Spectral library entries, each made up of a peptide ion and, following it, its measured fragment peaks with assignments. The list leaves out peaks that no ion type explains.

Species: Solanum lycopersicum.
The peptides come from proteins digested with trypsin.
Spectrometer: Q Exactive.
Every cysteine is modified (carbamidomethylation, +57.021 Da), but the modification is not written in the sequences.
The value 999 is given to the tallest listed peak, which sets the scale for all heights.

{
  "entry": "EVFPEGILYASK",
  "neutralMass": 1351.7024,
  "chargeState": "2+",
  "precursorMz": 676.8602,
  "peaks": [
  {"moz": 120.081, "height": 999, "ann": "immonium F"},
  {"moz": 201.123, "height": 606, "ann": "a2"},
  {"moz": 977.530, "height": 562, "ann": "y9"},
  {"moz": 229.118, "height": 446, "ann": "b2"},
  {"moz": 489.269, "height": 428, "ann": "y9 2+"},
  {"moz": 129.102, "height": 365, "ann": "y1-H2O"},
  {"moz": 136.076, "height": 267, "ann": "immonium Y"},
  {"moz": 751.437, "height": 259, "ann": "y7"},
  {"moz": 880.477, "height": 220, "ann": "y8"},
  {"moz": 147.113, "height": 145, "ann": "y1"},
  {"moz": 468.245, "height": 143, "ann": "y4"},
  {"moz": 581.330, "height": 141, "ann": "y5"},
  {"moz": 1124.593, "height": 133, "ann": "y10"},
  {"moz": 227.103, "height": 120, "ann": "internal PE"},
  {"moz": 562.808, "height": 120, "ann": "y10 2+"},
  {"moz": 199.108, "height": 108, "ann": "internal PE-CO"},
  {"moz": 130.086, "height": 100, "ann": "y1-NH3"},
  {"moz": 211.108, "height": 98, "ann": "b2-H2O"},
  {"moz": 305.181, "height": 91, "ann": "y3"},
  {"moz": 673.351, "height": 58, "ann": "internal PEGILY"},
  {"moz": 284.125, "height": 57, "ann": "internal PEG"},
  {"moz": 234.145, "height": 56, "ann": "y2"},
  {"moz": 510.290, "height": 54, "ann": "internal PEGIL"},
  {"moz": 397.208, "height": 50, "ann": "internal PEGI"},
  {"moz": 159.077, "height": 32, "ann": "internal AS"}
]
}
P(correct): 0.99

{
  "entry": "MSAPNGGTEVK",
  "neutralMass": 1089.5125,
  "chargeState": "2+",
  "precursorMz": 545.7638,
  "peaks": [
  {"moz": 801.409, "height": 999, "ann": "y8"},
  {"moz": 201.069, "height": 657, "ann": "b2-H2O"},
  {"moz": 272.107, "height": 479, "ann": "b3-H2O"},
  {"moz": 129.102, "height": 442, "ann": "y1-H2O"},
  {"moz": 401.210, "height": 438, "ann": "y8 2+"},
  {"moz": 147.112, "height": 201, "ann": "y1"},
  {"moz": 704.362, "height": 196, "ann": "y7"},
  {"moz": 590.319, "height": 181, "ann": "y6"},
  {"moz": 959.490, "height": 147, "ann": "y10"},
  {"moz": 872.442, "height": 131, "ann": "y9"},
  {"moz": 191.084, "height": 118, "ann": "a2"},
  {"moz": 219.081, "height": 114, "ann": "b2"},
  {"moz": 246.179, "height": 113, "ann": "y2"}
]
}
P(correct): 0.99

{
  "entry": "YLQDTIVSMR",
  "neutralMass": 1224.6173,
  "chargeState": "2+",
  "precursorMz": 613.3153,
  "peaks": [
  {"moz": 136.076, "height": 999, "ann": "immonium Y"},
  {"moz": 949.477, "height": 849, "ann": "y8"},
  {"moz": 249.160, "height": 722, "ann": "a2"},
  {"moz": 821.419, "height": 587, "ann": "y7"},
  {"moz": 706.393, "height": 389, "ann": "y6"},
  {"moz": 492.259, "height": 286, "ann": "y4"},
  {"moz": 393.193, "height": 228, "ann": "y3"},
  {"moz": 932.451, "height": 223, "ann": "y8-NH3"},
  {"moz": 466.237, "height": 198, "ann": "y8-H2O 2+"},
  {"moz": 175.119, "height": 196, "ann": "y1"},
  {"moz": 277.155, "height": 158, "ann": "b2"},
  {"moz": 244.093, "height": 138, "ann": "internal QD"},
  {"moz": 605.343, "height": 128, "ann": "y5"},
  {"moz": 931.470, "height": 100, "ann": "y8-H2O"},
  {"moz": 1062.562, "height": 90, "ann": "y9"},
  {"moz": 216.098, "height": 54, "ann": "internal QD-CO"},
  {"moz": 158.093, "height": 31, "ann": "y1-NH3"},
  {"moz": 242.150, "height": 30, "ann": "internal LQ"},
  {"moz": 345.141, "height": 29, "ann": "internal QDT"},
  {"moz": 688.377, "height": 29, "ann": "y6-H2O"},
  {"moz": 803.411, "height": 28, "ann": "y7-H2O"},
  {"moz": 804.391, "height": 26, "ann": "y7-NH3"},
  {"moz": 357.177, "height": 24, "ann": "internal LQD"},
  {"moz": 327.130, "height": 23, "ann": "internal QDT-H2O"},
  {"moz": 215.140, "height": 22, "ann": "internal TI"}
]
}
P(correct): 0.99

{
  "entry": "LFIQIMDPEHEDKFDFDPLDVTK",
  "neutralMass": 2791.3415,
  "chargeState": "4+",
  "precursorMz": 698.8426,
  "peaks": [
  {"moz": 233.165, "height": 999, "ann": "a2"},
  {"moz": 120.081, "height": 758, "ann": "immonium F"},
  {"moz": 672.396, "height": 586, "ann": "y6"},
  {"moz": 261.161, "height": 563, "ann": "b2"},
  {"moz": 242.150, "height": 518, "ann": "internal IQ"},
  {"moz": 966.457, "height": 302, "ann": "y16 2+"},
  {"moz": 129.102, "height": 225, "ann": "y1-H2O"},
  {"moz": 214.155, "height": 176, "ann": "internal IQ-CO"},
  {"moz": 347.230, "height": 175, "ann": "y3"},
  {"moz": 326.173, "height": 164, "ann": "internal DPL"},
  {"moz": 147.112, "height": 140, "ann": "y1"},
  {"moz": 248.160, "height": 97, "ann": "y2"},
  {"moz": 934.492, "height": 80, "ann": "y8"},
  {"moz": 608.235, "height": 71, "ann": "internal PEHED"},
  {"moz": 1089.498, "height": 70, "ann": "y18 2+"},
  {"moz": 1023.966, "height": 69, "ann": "y17 2+"},
  {"moz": 1146.028, "height": 62, "ann": "y19 2+"},
  {"moz": 787.425, "height": 60, "ann": "y7"},
  {"moz": 1439.710, "height": 58, "ann": "y12"},
  {"moz": 247.074, "height": 58, "ann": "internal MD"},
  {"moz": 462.254, "height": 49, "ann": "y4"},
  {"moz": 389.222, "height": 47, "ann": "internal FIQ"}
]
}
P(correct): 0.99

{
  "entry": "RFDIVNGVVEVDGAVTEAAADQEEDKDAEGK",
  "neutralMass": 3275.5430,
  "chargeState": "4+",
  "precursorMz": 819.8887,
  "peaks": [
  {"moz": 901.490, "height": 999, "ann": "b8"},
  {"moz": 802.420, "height": 827, "ann": "b7"},
  {"moz": 1129.602, "height": 375, "ann": "b10"},
  {"moz": 873.494, "height": 325, "ann": "a8"},
  {"moz": 1000.554, "height": 324, "ann": "b9"},
  {"moz": 229.118, "height": 312, "ann": "internal DI"},
  {"moz": 120.081, "height": 289, "ann": "immonium F"},
  {"moz": 631.359, "height": 280, "ann": "b5"},
  {"moz": 1334.571, "height": 270, "ann": "y12"},
  {"moz": 1024.950, "height": 257, "ann": "y20 2+"},
  {"moz": 1706.740, "height": 255, "ann": "y16"},
  {"moz": 853.869, "height": 244, "ann": "y16 2+"},
  {"moz": 1405.608, "height": 220, "ann": "y13"},
  {"moz": 967.432, "height": 212, "ann": "y19 2+"},
  {"moz": 244.092, "height": 203, "ann": "internal DQ"},
  {"moz": 201.124, "height": 193, "ann": "internal VT"},
  {"moz": 1263.537, "height": 192, "ann": "y11"},
  {"moz": 204.134, "height": 187, "ann": "y2"},
  {"moz": 903.903, "height": 185, "ann": "y17 2+ isotope"},
  {"moz": 1074.488, "height": 160, "ann": "y21 2+"},
  {"moz": 263.103, "height": 158, "ann": "internal FD"},
  {"moz": 1148.516, "height": 156, "ann": "y10"},
  {"moz": 401.715, "height": 151, "ann": "b7 2+"},
  {"moz": 1477.652, "height": 148, "ann": "y14 isotope"},
  {"moz": 1476.645, "height": 139, "ann": "y14"},
  {"moz": 532.288, "height": 136, "ann": "b4"},
  {"moz": 903.403, "height": 128, "ann": "y17 2+"},
  {"moz": 343.162, "height": 122, "ann": "internal VDGA"},
  {"moz": 183.113, "height": 118, "ann": "internal VT-H2O"},
  {"moz": 891.406, "height": 114, "ann": "y8"},
  {"moz": 235.108, "height": 111, "ann": "internal FD-CO"},
  {"moz": 647.339, "height": 105, "ann": "y6"},
  {"moz": 129.102, "height": 101, "ann": "y1-H2O"},
  {"moz": 419.204, "height": 98, "ann": "b3"},
  {"moz": 1139.003, "height": 96, "ann": "y22 2+"},
  {"moz": 147.113, "height": 94, "ann": "y1"},
  {"moz": 500.785, "height": 93, "ann": "b9 2+"},
  {"moz": 739.334, "height": 93, "ann": "y14 2+ isotope"},
  {"moz": 451.245, "height": 92, "ann": "b8 2+"},
  {"moz": 272.124, "height": 84, "ann": "internal VDG"},
  {"moz": 1131.467, "height": 65, "ann": "y10-NH3"},
  {"moz": 404.215, "height": 59, "ann": "y4"},
  {"moz": 762.365, "height": 58, "ann": "y7"},
  {"moz": 738.830, "height": 57, "ann": "y14 2+"}
]
}
P(correct): 0.90